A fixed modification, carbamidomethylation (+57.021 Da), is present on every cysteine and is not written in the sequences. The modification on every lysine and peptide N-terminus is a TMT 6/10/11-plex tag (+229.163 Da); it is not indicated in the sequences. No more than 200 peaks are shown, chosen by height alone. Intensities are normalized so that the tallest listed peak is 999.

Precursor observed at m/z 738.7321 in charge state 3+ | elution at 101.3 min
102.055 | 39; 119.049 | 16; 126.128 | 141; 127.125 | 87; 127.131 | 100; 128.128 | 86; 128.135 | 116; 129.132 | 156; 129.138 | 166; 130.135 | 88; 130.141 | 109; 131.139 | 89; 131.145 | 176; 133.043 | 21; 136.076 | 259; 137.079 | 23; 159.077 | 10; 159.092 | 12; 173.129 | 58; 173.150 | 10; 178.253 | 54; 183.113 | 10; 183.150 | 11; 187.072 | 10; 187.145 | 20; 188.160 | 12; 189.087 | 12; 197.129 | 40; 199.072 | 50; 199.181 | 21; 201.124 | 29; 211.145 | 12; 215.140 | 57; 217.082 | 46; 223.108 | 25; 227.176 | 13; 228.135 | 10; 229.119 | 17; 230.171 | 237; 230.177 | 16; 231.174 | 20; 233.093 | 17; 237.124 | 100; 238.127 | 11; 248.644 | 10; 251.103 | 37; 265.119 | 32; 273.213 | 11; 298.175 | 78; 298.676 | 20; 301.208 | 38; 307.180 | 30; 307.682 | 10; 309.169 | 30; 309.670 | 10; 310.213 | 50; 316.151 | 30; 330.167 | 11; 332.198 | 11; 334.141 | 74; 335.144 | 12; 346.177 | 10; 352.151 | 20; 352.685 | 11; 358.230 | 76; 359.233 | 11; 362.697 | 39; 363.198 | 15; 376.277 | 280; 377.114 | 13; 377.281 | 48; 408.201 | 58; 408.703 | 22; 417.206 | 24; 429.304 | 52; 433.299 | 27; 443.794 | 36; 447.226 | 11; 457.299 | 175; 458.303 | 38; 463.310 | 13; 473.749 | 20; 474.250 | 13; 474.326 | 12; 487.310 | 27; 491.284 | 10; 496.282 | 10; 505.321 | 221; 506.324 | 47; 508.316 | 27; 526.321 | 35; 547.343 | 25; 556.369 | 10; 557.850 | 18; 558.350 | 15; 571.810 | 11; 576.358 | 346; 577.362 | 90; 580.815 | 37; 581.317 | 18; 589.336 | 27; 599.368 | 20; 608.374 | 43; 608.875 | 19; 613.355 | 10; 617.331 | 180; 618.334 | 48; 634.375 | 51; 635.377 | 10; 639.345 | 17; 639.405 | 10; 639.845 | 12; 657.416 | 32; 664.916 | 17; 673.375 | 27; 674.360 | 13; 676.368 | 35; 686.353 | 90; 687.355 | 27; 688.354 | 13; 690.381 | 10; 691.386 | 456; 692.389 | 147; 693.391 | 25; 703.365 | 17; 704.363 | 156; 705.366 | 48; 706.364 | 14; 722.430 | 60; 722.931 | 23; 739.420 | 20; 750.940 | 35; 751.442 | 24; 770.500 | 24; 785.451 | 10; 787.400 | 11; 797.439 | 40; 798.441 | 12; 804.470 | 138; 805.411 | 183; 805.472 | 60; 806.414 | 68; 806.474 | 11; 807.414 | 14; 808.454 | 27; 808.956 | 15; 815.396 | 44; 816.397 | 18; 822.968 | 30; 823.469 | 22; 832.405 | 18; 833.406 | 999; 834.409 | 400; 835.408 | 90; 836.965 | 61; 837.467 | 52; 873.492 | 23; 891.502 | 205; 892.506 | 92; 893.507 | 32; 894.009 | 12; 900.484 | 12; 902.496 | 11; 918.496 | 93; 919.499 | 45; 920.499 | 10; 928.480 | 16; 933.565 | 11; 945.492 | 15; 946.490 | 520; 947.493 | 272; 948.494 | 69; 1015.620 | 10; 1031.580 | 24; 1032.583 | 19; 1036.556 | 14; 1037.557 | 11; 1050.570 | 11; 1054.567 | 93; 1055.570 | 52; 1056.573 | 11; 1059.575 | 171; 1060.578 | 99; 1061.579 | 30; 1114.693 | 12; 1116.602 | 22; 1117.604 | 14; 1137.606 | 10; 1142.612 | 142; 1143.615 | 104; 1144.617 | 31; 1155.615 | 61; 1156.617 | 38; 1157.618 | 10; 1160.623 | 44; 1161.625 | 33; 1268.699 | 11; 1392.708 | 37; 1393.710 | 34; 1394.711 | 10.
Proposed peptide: AGVCSELLTYSIDAEK
Posterior probability: 0.99
Modified residues: only the fixed ones
Calculated monoisotopic mass: 2213.1655 Da
Error: +4.0 ppm
Share of listed intensity explained: 85%
Bonds covered: 15 of 15
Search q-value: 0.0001
Protein: NADH dehydrogenase (Quinone) (Dhaf_1397, B8FNS8)
Residues: 533-548
Precursor neutral mass: 2213.174 Da
Residues the ladder does not order: none
Explained peaks: 102.06 immonium E, 126.13 reporter, 127.13 reporter, 127.13 reporter, 128.13 reporter, 128.14 reporter, 129.13 reporter, 129.14 reporter, 130.14 reporter, 130.14 reporter, 131.14 reporter, 131.15 reporter, 133.04 immonium C(cam), 136.08 immonium Y, 137.08 immonium Y iso1, 159.08 int. DA-CO, 173.13 int. SI-CO, 183.11 int. SI-H2O, 187.07 int. DA, 187.15 int. LT-CO, 189.09 int. SE-CO, 197.13 int. LT-H2O, 199.07 int. SE-H2O, 199.18 int. LL-CO, 201.12 int. SI, 215.14 int. LT, 217.08 int. SE, 223.11 int. YS-CO, 227.18 int. LL, 229.12 int. ID, 230.17 whole tag, 231.17 whole tag iso1, 233.09 int. YS-H2O, 237.12 int. TY-CO, 238.13 int. TY-CO iso1, 251.10 int. YS, 265.12 int. TY, 273.21 a1, 301.21 b1, 316.15 int. SID, 330.17 int. SEL, 334.14 int. TYS-H2O, 335.14 int. TYS-H2O iso1, 352.15 int. TYS, 358.23 b2, 359.23 b2 iso1, 376.28 y1, 377.11 int. CSE, 377.28 y1 iso1, 429.30 a3, 457.30 b3, 458.30 b3 iso1, 487.31 y2-H2O, 505.32 y2, 506.32 y2 iso1, 558.35 y3-H2O, 576.36 y3, 577.36 y3 iso1, 589.34 a4, 617.33 b4, 618.33 b4 iso1, 673.38 y4-H2O, 674.36 y4-NH3, 676.37 a5, 686.35 b5-H2O, 687.36 b5-H2O iso1, 688.35 b5-H2O iso2, 691.39 y4, 692.39 y4 iso1, 693.39 y4 iso2, 704.36 b5, 705.37 b5 iso1, 706.36 b5 iso2, 804.47 y5, 805.41 a6, 805.47 y5 iso1, 806.41 a6 iso1, 806.47 y5 iso2, 807.41 a6 iso2, 815.40 b6-H2O, 816.40 b6-H2O iso1, 833.41 b6, 834.41 b6 iso1, 835.41 b6 iso2, 873.49 y6-H2O, 891.50 y6, 892.51 y6 iso1, 893.51 y6 iso2, 918.50 a7, 919.50 a7 iso1, 920.50 a7 iso2, 928.48 b7-H2O, 946.49 b7, 947.49 b7 iso1, 948.49 b7 iso2, 1031.58 a8, 1032.58 a8 iso1, 1036.56 y7-H2O, 1037.56 y7-H2O iso1, 1054.57 y7, 1055.57 y7 iso1, 1056.57 y7 iso2, 1059.58 b8, 1060.58 b8 iso1, 1061.58 b8 iso2, 1137.61 y8-H2O, 1142.61 b9-H2O, 1143.62 b9-H2O iso1, 1144.62 b9-H2O iso2, 1155.62 y8, 1156.62 y8 iso1, 1157.62 y8 iso2, 1160.62 b9, 1161.63 b9 iso1, 1268.70 y9, 1392.71 b11-H2O, 1393.71 b11-H2O iso1, 1394.71 b11-H2O iso2

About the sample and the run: The sample was obtained from Desulfitobacterium hafniense DCB-2. The protease here was trypsin. Run on Orbitrap Fusion Lumos, fragmented with HCD.